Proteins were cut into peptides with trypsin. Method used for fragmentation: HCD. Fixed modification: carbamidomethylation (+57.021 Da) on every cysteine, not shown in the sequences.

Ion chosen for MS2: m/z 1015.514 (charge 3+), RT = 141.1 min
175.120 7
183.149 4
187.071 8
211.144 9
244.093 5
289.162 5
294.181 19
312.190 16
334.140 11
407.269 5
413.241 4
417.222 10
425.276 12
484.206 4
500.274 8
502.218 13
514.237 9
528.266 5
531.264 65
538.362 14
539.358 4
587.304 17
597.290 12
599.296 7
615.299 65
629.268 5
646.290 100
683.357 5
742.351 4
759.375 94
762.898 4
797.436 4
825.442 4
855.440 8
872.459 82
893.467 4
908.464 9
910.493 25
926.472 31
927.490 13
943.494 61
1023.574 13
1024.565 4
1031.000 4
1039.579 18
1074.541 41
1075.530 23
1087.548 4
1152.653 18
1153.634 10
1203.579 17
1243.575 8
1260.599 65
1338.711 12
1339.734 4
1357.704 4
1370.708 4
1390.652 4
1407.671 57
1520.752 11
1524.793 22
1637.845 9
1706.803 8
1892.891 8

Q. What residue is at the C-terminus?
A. Arginine, symbol R.

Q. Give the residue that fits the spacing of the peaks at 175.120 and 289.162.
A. Gap 114.042: asparagine (N), residue mass 114.043.

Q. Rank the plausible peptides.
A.
1) DKEEIPLTILGEGEIFGEMALIDNQNR - 99%

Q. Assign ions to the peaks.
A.
646.290	y5
759.375	y6
872.459	y7
531.264	y4
615.299	b5
1260.599	y11
943.494	y8
1407.671	y12
1074.541	y9
926.472	b8
1524.793	b14
294.181	PLT-H2O internal
1152.653	b10
1039.579	b9
1203.579	y10
587.304	a5
312.190	PLT internal
538.362	PLTIL internal
502.218	b4
597.290	b5-H2O
1338.711	b12
425.276	IPLT internal
334.140	FGE internal
1520.752	y13
417.222	y3
211.144	IP internal
908.464	b8-H2O
514.237	y4-NH3
1637.845	b15
187.071	GE internal
1243.575	y11-NH3
855.440	y7-NH3
1706.803	y15
500.274	KEEI internal
1892.891	y17
175.120	y1
629.268	y5-NH3
289.162	y2
244.093	GEG internal
742.351	y6-NH3
825.442	b7
183.149	IP-CO internal
1390.652	y12-NH3
484.206	b4-H2O
762.898	b14^2
413.241	ILGE internal
797.436	a7